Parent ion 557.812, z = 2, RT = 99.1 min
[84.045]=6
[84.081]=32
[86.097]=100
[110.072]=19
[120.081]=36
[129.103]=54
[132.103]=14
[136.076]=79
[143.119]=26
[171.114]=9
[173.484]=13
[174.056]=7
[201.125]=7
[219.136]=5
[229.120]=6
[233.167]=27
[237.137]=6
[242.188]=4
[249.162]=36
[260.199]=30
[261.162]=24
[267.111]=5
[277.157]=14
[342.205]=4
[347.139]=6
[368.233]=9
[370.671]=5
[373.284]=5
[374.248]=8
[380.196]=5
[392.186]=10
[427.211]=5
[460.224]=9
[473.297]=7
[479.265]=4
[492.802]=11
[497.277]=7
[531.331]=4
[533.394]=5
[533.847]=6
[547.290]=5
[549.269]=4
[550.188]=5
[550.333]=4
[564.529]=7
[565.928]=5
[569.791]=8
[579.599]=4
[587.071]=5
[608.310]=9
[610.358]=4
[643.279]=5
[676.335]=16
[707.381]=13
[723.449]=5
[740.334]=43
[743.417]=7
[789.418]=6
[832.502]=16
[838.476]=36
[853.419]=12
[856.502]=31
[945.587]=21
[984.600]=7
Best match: YLDLLEHVL
Estimated probability: 99%
PTMs: none | Formula: C53H83N11O15 | Share of listed intensity explained: 37% | Bonds covered: 6 of 8
Annotation:
84.05,immonium E-H2O
86.10,immonium L/I
110.07,immonium H
132.10,y1
136.08,immonium Y
249.16,a2
277.16,b2
342.21,int LDL
368.23,y3
380.20,int LEH
392.19,b3
479.27,y4-H2O
497.28,y4
610.36,y5
723.45,y6
838.48,y7

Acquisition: This one is from Homo sapiens. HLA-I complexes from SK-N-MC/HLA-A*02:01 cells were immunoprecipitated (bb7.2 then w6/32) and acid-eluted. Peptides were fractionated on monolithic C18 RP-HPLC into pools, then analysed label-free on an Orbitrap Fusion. Sample details: run type: fraction series; strain: SK-N-MC expressing HLA-A*02:01; material: cells; health: Ewing sarcoma; treatment: interferon gamma; dose: 100 IU/mL; time: 24 h; extract: HLA class I peptides (bb7.2 immunoprecipitation); fraction: 4. Peptides analyzed as is, no protease digest. Instrument = Orbitrap Fusion; fragmentation = HCD.